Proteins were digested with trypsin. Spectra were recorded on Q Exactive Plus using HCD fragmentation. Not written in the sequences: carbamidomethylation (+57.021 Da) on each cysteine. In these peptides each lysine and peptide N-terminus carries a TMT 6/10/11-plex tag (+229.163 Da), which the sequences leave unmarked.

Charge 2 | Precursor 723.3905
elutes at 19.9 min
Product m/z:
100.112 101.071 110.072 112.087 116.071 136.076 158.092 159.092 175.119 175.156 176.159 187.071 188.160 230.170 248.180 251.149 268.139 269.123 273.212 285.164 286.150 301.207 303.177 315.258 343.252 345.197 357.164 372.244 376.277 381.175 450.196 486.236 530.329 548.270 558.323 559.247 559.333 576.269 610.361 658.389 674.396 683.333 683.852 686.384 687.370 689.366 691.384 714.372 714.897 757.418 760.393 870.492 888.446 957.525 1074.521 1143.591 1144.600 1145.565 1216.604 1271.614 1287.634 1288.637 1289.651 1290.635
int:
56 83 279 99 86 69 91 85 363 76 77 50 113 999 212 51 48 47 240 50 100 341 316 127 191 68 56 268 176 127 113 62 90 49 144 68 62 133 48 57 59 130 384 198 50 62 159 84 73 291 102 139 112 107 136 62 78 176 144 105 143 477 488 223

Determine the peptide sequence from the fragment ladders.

Precursor m/z = 723.3905, charge = 2+, neutral mass = 1444.766 Da.

y ladder, read from the C-terminal end, beginning with water plus a proton (19.018):
y1 175.119: +156.101 = R
y2 303.177: +128.058 = Q
y(n) 576.269: +273.092 = a gap, perhaps S + W
y(n) 689.366: +113.097 = L/I
y(n) 760.393: +71.027 = A
y(n) 888.446: +128.053 = Q
y(n) 1074.521: +186.075 = W
y(n) 1145.565: +71.044 = A
Step from the final y ion to the whole peptide (MH+): 300.21 = A with the terminal +229.16

b-ion ladder, read starting at the N-terminus, from a single proton (1.007):
b1 301.207: +300.200 = A with the terminal +229.16
b2 372.244: +71.037 = A
b3 558.323: +186.079 = W
b4 686.384: +128.061 = Q
b5 757.418: +71.034 = A
b6 870.492: +113.074 = L/I
b7 957.525: +87.033 = S
b(n) 1143.591: +186.066 = a gap, perhaps W, or A + D, or E + G
Final b -> MH+ less water: 284.17 = a gap, perhaps Q + R

Together the steps give AAWQALS<gap 186.066>QR, with each open stretch written as its mass. I and L are not distinguished.

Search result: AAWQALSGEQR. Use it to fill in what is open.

186.066 = GE (calculated 186.064)
Whole peptide: calculated 1444.763 Da, measured 1444.766.

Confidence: 99%
Labelled peaks: [(101.071, "immonium Q"), (112.087, "immonium R-NH3"), (158.092, "y1-NH3"), (159.092, "immonium W"), (175.119, "y1"), (230.170, "cleaved tag"), (273.212, "a1"), (285.164, "y2-H2O"), (286.150, "y2-NH3"), (301.207, "b1"), (303.177, "y2"), (372.244, "b2"), (530.329, "a3"), (558.323, "b3"), (559.247, "y5-NH3"), (576.269, "y5"), (658.389, "a4"), (686.384, "b4"), (689.366, "y6"), (714.372, "prec-H2O^2+"), (757.418, "b5"), (760.393, "y7"), (870.492, "b6"), (888.446, "y8"), (957.525, "b7"), (1074.521, "y9"), (1143.591, "b9"), (1144.600, "b9 iso1"), (1145.565, "y10")]